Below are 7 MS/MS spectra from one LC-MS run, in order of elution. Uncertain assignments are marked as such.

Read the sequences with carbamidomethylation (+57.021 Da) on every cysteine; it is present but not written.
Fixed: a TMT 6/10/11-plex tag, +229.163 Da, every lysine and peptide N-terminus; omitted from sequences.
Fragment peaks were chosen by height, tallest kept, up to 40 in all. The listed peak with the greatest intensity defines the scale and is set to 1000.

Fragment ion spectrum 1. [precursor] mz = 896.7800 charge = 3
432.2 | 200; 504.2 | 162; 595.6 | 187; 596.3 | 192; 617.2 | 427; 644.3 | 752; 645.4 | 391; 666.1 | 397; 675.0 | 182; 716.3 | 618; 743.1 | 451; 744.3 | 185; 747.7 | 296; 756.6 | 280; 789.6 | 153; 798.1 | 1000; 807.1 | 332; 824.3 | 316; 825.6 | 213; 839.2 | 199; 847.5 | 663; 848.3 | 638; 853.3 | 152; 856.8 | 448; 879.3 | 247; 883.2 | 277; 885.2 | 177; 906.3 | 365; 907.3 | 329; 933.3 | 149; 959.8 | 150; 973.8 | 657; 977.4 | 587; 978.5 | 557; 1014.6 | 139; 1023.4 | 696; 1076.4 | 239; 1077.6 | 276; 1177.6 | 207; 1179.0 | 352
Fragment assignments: {"432.2": "y4+", "644.3": "y6+", "743.1": "y7+", "906.3": "y8+", "977.4": "y9+", "1076.4": "y10+", "1177.6": "y11+", "933.3": "y17++", "824.3": "b5+", "595.6": "b8++", "756.6": "b11++", "856.8": "b13++", "973.8": "b15++", "1023.4": "b16++", "1179.0": "b19++", "747.7": "b11-NH3++ or b11-H2O++", "807.1": "b12++ or y15++", "645.4": "y6+ isotope"}
Rank 1: THIQDNHDGTYTVAYVPDVTGR (0.99)
Modified residues: only the fixed ones
Calculated monoisotopic mass: 2687.3142 Da
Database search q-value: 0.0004

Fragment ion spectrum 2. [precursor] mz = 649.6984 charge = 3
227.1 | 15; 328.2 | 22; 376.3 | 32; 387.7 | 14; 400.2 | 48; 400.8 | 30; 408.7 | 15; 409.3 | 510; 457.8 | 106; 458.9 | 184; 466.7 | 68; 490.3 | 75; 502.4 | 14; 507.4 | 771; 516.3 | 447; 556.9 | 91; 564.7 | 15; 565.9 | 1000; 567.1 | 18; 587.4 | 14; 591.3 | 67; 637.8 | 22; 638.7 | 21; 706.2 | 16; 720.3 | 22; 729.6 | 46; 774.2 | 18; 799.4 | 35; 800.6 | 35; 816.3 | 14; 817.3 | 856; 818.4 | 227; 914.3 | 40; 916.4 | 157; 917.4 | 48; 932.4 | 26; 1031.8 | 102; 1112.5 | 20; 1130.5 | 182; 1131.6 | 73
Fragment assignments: {"376.3": "y1+", "490.3": "y2+", "591.3": "y3+", "720.3": "y4+", "817.3": "y5+", "409.3": "y5++", "916.4": "y6+", "458.9": "y6++", "932.4": "b8+", "466.7": "b8++", "1031.8": "b9+", "516.3": "b9++", "1130.5": "b10+", "565.9": "b10++", "729.6": "b13++", "799.4": "y5-H2O+", "400.2": "b2-H2O+", "457.8": "b8-H2O++", "507.4": "b9-H2O++", "1112.5": "b10-H2O+", "556.9": "b10-H2O++", "818.4": "y5+ isotope", "917.4": "y6+ isotope", "1131.6": "b10+ isotope"}
Rank 1: STGDIAGTVVPETNK (0.99)
Modified residues: only the fixed ones
Calculated monoisotopic mass: 1946.0726 Da
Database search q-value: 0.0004

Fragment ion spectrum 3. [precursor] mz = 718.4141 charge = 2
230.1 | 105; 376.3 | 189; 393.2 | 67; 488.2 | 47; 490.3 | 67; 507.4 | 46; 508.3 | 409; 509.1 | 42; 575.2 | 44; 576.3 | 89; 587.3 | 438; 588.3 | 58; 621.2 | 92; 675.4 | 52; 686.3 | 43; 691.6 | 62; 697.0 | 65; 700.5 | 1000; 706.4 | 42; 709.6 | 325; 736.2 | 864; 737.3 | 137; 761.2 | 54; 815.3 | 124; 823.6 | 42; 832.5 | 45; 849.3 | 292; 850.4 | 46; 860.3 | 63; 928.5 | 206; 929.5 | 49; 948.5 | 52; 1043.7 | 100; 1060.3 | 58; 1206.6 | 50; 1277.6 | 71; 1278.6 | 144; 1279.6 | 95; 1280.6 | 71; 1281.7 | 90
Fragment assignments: {"376.3": "y1+", "587.3": "y3+", "700.5": "y4+", "815.3": "y5+", "928.5": "y6+", "1043.7": "y7+", "393.2": "b1+", "508.3": "b2+", "621.2": "b3+", "736.2": "b4+", "849.3": "b5+", "1060.3": "b7+", "709.6": "p-H2O++", "509.1": "b2+ isotope", "588.3": "y3+ isotope", "737.3": "b4+ isotope", "850.4": "b5+ isotope", "929.5": "y6+ isotope"}
Rank 1: YDIDLPNK (0.99)
Modified residues: only the fixed ones
Calculated monoisotopic mass: 1434.8124 Da
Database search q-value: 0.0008

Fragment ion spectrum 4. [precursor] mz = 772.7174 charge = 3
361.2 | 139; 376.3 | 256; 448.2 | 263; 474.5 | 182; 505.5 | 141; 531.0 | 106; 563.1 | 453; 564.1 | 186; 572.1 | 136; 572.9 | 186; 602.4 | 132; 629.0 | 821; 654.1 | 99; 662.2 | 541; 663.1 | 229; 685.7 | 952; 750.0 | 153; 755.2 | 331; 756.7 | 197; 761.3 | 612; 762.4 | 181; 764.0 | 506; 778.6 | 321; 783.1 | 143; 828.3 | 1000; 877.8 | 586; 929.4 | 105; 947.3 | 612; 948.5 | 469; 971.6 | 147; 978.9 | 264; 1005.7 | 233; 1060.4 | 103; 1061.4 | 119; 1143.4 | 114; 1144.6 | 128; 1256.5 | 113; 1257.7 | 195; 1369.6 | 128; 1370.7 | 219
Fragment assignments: {"361.2": "y3+", "448.2": "y4+", "563.1": "y5+", "662.2": "y6+", "761.3": "y7+", "947.3": "y8+", "1060.4": "y9+", "531.0": "y9++", "1143.4": "b8+", "572.1": "b8++", "1256.5": "b9+", "629.0": "b9++", "1369.6": "b10+", "685.7": "b10++", "778.6": "b11++", "828.3": "b12++", "877.8": "b13++", "929.4": "y8-H2O+", "564.1": "y5+ isotope", "663.1": "y6+ isotope", "762.4": "y7+ isotope", "948.5": "y8+ isotope"}
Rank 1: NYFESTDGLIWVVDSADR (0.99)
Modified residues: only the fixed ones
Calculated monoisotopic mass: 2315.1273 Da
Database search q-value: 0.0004

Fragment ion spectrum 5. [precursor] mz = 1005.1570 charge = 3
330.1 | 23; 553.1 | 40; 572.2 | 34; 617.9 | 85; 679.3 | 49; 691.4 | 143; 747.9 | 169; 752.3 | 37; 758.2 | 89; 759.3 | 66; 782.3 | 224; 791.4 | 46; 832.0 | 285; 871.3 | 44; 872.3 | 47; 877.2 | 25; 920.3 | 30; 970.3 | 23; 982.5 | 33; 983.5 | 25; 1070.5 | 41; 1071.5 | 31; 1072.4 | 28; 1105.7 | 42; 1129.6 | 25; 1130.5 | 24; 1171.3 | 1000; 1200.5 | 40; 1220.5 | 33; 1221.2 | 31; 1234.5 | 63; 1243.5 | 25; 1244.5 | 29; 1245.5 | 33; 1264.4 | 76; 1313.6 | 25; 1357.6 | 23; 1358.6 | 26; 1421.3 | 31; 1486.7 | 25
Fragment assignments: {"572.2": "y4+", "758.2": "y6+", "871.3": "y7+", "1070.5": "y9+", "752.3": "b4+", "970.3": "b6+", "1243.5": "b8+", "982.5": "y8-NH3+", "983.5": "y8-NH3+ isotope", "1071.5": "y9+ isotope"}
Rank 1: EYTESMCLLESELEAQLGEFHLR (0.90)
Modified residues: only the fixed ones
Calculated monoisotopic mass: 3012.4412 Da
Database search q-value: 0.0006

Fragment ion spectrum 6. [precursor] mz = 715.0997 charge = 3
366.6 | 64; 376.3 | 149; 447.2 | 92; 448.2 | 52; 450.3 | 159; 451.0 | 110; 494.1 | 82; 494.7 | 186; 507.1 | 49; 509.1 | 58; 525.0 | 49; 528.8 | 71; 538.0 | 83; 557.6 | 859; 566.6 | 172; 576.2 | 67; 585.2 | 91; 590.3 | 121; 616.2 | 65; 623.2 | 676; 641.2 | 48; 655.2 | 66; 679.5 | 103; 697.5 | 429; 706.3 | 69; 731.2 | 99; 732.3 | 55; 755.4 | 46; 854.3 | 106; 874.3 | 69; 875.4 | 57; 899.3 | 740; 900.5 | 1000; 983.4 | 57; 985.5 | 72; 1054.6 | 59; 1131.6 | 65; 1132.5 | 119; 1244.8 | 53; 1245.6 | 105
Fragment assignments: {"731.2": "y6+", "899.3": "y8+", "450.3": "y8++", "874.3": "b6+", "538.0": "b8++", "1131.6": "b9+", "566.6": "b9++", "1244.8": "b10+", "623.2": "b10++", "755.4": "b13++", "616.2": "y5-H2O+", "585.2": "b3-H2O+", "557.6": "b9-H2O++", "732.3": "y6+ isotope"}
Rank 1: FLLTGLLSGLPAPQFAIR (0.60); else other (0.40)

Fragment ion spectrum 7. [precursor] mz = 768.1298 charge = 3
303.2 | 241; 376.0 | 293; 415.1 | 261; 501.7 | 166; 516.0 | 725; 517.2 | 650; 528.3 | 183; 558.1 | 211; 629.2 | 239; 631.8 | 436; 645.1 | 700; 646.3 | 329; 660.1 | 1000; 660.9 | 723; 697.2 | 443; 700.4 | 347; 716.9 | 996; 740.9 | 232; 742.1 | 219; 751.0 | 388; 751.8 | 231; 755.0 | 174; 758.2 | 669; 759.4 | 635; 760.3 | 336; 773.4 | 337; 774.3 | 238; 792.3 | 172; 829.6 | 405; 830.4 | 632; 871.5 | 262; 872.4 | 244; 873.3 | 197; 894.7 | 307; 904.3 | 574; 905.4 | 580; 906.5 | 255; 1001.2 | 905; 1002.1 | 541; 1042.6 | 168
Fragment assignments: {"303.2": "y2+", "516.0": "y4+", "645.1": "y5+", "758.2": "y6+", "871.5": "y7+", "700.4": "y12++", "894.7": "y15++", "904.3": "b6+", "631.8": "b9++", "660.1": "b10++", "716.9": "b11++", "829.6": "b13++", "773.4": "b12++ or b5-H2O+", "646.3": "y5+ isotope"}
Rank 1: IATLYLPLFGLLIENVQR (0.90)
Modified residues: only the fixed ones
Calculated monoisotopic mass: 2301.3663 Da
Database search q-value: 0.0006

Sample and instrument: The biological material was derived from Homo sapiens. Proteolytic enzyme: trypsin. Fragmentation mode: CID. Expect fragment mass errors of up to 0.5 m/z.